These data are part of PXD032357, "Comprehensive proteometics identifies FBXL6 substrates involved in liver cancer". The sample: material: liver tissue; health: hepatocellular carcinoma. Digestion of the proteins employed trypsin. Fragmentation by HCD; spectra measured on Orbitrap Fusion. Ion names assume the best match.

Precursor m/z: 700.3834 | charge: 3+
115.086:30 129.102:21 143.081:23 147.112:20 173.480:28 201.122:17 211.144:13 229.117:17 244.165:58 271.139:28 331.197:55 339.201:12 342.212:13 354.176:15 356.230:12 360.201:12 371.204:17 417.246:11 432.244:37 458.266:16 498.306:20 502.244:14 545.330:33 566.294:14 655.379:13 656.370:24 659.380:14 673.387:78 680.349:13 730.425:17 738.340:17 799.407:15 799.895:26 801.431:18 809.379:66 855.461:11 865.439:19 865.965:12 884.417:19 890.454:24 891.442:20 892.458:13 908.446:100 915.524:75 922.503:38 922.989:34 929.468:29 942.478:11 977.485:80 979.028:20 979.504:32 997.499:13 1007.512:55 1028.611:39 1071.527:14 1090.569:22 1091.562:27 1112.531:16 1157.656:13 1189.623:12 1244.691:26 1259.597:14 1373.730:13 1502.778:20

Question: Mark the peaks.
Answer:
| m/z | ion |
|---|---|
| 147.112 | y1 +K |
| 244.165 | y2 +P |
| 331.197 | y3 +S |
| 432.244 | y4 +T |
| 545.330 | y5 +L |
| 673.387 | y6 +Q |
| 915.524 | y7 +K[GG] |
| 458.266 | y7++ |
| 1028.611 | y8 +L |
| 1157.656 | y9 +E |
| 1244.691 | y10 +S |
| 1373.730 | y11 +E |
| 1502.778 | y12 +E |
| 801.431 | y13++ +V |
| 922.503 | y14++ +K[GG] |
| 979.028 | y15++ +L |
| 143.081 | b2 +AA |
| 498.306 | b4 +LK[GG] |
| 855.461 | b7 +VEE |
| 942.478 | b8 +S |
| 1071.527 | b9 +E |
| 129.102 | y1-H2O |
| 655.379 | y6-H2O |
| 656.370 | y6-NH3 |
| 115.086 | a2 |
| 201.122 | int. VE-CO |
| 229.117 | int. VE |
| 342.212 | int. K[GG]V |
| 356.230 | int. LK[GG] |
| 371.204 | int. K[GG]Q |

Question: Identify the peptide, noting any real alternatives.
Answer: AALK[GG]VEESELK[GG]QLTSPK (probable)

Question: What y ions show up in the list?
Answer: y1, y2, y3, y4, y5, y6, y7, y8, y9, y10, y11, y12, y13, y14 and y15.

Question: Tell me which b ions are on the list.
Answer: b2, b4, b7, b8 and b9.